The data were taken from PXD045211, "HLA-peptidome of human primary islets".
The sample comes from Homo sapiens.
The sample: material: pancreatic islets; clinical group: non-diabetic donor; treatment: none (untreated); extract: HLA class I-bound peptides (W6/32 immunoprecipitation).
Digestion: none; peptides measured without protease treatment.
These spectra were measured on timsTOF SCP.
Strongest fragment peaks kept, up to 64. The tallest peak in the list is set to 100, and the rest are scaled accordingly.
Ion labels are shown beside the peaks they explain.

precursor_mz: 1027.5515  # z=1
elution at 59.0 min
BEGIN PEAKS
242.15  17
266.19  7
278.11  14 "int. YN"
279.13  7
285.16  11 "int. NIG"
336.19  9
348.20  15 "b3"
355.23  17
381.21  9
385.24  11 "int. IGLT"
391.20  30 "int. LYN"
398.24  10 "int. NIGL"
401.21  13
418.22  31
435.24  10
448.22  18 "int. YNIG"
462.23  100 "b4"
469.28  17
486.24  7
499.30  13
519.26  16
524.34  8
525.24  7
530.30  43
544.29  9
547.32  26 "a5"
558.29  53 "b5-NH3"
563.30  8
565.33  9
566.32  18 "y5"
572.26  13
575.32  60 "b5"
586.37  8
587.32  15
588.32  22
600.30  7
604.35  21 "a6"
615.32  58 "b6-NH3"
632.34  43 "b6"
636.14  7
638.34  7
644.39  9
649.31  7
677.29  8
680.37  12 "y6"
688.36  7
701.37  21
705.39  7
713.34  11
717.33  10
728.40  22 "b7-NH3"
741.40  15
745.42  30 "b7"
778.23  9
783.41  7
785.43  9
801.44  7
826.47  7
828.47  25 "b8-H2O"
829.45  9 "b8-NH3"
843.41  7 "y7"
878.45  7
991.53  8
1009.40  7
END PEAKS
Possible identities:
1. ALYNIGLTY, 99%
Mods: none
Formula: C49H74N10O14
Monoisotopic mass: 1026.5386 Da
Bonds covered: 6 of 8
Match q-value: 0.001
From protein: Intraflagellar transport protein 88 homolog (IFT88, Q13099)
Protein's organism: Homo sapiens
Precursor neutral mass: 1026.544 Da